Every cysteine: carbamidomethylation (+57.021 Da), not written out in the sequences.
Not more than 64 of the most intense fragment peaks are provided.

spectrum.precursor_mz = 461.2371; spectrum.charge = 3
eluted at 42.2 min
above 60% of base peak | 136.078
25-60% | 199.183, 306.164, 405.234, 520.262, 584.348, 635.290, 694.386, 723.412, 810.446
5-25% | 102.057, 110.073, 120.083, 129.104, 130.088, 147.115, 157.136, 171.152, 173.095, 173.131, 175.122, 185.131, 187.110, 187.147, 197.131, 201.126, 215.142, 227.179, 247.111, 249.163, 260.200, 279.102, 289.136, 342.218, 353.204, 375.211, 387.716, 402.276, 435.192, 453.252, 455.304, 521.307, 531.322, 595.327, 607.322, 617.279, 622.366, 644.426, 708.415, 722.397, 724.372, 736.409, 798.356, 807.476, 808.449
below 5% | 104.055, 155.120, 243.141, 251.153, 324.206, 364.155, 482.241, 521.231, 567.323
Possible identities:
1) KNVLEYDDVMR: 99%
Elemental formula: C59H96N16O20S
Calculated monoisotopic mass: 1380.6708 Da
Matched intensity: 44%
Backbone bonds with an ion: 8 of 10
Observed mass: 1380.689 Da
Residues whose order the peaks leave open: K1-V3
Assigned peaks: immonium Y (136.08), y4+ (520.26), y5+ (635.29), y3+ (405.23), y2+ (306.16), b5+ (584.35), y1+ (175.12), b4+ (455.30), b3+ (342.22), y6+ (798.36), immonium E (102.06), internal-YD (279.10), y2-NH3+ (289.14), y5-H2O+ (617.28), b3-H2O+ (324.21), b5-NH3+ (567.32), immonium M (104.06), internal-LEYD (521.23)
Apparently also in the isolation window: ILYEAAIK [z=2] - y1+ (147.12), b2+ (227.18), y2+ (260.20), y4+ (402.28), y5+ (531.32), y6+ (694.39), y7+ (807.48)

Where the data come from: Sample details: material: bacterial cells; medium: meat simulation medium; time: exponential growth phase. Digest: trypsin. How were the spectra acquired? On Q Exactive HF-X, using HCD.